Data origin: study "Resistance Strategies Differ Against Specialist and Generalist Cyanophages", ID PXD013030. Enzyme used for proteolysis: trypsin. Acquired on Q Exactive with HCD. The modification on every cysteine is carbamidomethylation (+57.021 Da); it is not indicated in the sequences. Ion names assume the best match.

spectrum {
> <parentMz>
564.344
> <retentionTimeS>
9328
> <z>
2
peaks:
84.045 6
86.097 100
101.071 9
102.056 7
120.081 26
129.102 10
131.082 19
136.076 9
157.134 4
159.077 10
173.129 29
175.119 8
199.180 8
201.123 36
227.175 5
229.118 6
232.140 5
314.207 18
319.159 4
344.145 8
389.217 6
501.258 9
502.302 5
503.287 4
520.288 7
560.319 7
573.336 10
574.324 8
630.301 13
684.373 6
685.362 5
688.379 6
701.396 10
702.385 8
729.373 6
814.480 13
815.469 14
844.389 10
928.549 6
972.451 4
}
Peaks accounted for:
389.22	y4
502.30	y5 +I
573.34	y6 +A
701.40	y7 +Q
814.48	y8 +L
201.12	b2 +SL
314.21	b3 +I
129.10	y1-H2O
684.37	y7-NH3
173.13	a2
199.18	internal LI-CO
227.18	internal LI
84.05	Q-NH3 immonium
86.10	L/I immonium
101.07	Q immonium
What it could be:
- SLILQAIANGK (99%)
Calculated mass: 1126.6710 Da | Share of listed intensity explained: 56% | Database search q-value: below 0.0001 | Measured neutral mass: 1126.673 Da | Order not shown by the fragments: S1-L2, A8-K11